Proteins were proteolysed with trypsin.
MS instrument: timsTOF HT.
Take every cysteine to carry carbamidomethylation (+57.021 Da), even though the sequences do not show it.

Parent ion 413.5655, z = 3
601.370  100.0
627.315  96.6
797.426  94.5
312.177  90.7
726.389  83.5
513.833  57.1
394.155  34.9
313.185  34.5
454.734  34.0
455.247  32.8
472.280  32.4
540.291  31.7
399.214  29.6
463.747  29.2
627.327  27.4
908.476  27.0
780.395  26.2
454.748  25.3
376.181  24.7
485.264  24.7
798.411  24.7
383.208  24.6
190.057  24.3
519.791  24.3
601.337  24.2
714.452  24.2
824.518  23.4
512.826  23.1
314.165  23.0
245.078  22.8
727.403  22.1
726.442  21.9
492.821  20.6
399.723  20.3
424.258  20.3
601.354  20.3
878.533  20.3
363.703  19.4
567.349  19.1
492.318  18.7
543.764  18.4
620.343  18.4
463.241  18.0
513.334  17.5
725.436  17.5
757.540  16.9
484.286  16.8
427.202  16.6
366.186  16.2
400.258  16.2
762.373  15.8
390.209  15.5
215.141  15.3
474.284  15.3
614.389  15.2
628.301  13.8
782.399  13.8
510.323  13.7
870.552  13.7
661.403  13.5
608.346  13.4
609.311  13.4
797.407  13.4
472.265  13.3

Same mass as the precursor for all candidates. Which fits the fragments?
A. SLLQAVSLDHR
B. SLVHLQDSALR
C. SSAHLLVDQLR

The peptide is SLLQAVSLDHR (A). The b and y ions that match come to 11 for A, 1 for B and 0 for C.

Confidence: 99%
Explained peaks: y5 at 627.315; y7 at 797.426; y2 at 312.177; y6 at 726.389; int(LQA) at 313.185; y8-NH3++ at 454.734; y4 at 540.291; y7++ at 399.214; y8-NH3 at 908.476; y7-NH3 at 780.395; y9++ at 519.791; y5++ at 314.165; b4-H2O at 424.258; y6++ at 363.703; y8++ at 463.241; y3 at 427.202; y7-H2O++ at 390.209; y5-H2O at 609.311